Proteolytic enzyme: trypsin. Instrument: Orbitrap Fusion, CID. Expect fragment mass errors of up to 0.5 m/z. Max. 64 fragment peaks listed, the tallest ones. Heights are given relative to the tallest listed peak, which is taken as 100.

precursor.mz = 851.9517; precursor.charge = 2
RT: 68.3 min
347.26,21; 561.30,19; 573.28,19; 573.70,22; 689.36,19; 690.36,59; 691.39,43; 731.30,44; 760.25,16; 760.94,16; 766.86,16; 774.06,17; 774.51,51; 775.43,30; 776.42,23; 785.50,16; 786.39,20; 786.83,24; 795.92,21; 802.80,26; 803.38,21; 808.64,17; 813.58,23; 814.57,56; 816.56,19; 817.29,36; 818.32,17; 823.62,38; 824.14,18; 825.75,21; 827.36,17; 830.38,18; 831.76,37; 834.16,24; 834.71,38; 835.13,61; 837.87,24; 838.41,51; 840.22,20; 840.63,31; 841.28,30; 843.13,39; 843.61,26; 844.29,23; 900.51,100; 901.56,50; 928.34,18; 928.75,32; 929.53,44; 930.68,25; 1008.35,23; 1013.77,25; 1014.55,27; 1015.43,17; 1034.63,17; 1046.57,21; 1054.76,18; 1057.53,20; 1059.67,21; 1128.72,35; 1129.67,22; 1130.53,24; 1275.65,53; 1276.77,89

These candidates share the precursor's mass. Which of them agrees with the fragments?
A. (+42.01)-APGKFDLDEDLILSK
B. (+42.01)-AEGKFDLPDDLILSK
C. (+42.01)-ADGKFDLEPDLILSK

Option: B; peptide: (+42.01)-AEGKFDLPDDLILSK. Ion matches (b and y): 6 for A, 12 for B and 7 for C.

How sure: 0.99
Marked peaks:
m/z 900.51: y8
m/z 690.36: b6
m/z 1275.65: y11
m/z 901.56: y8 M+1
m/z 843.13: parent-H2O²⁺
m/z 1128.72: y10
m/z 1013.77: y9
m/z 1130.53: b10
m/z 1129.67: y10 M+1
m/z 803.38: b7
m/z 347.26: y3
m/z 785.50: y7-H2O or b7-H2O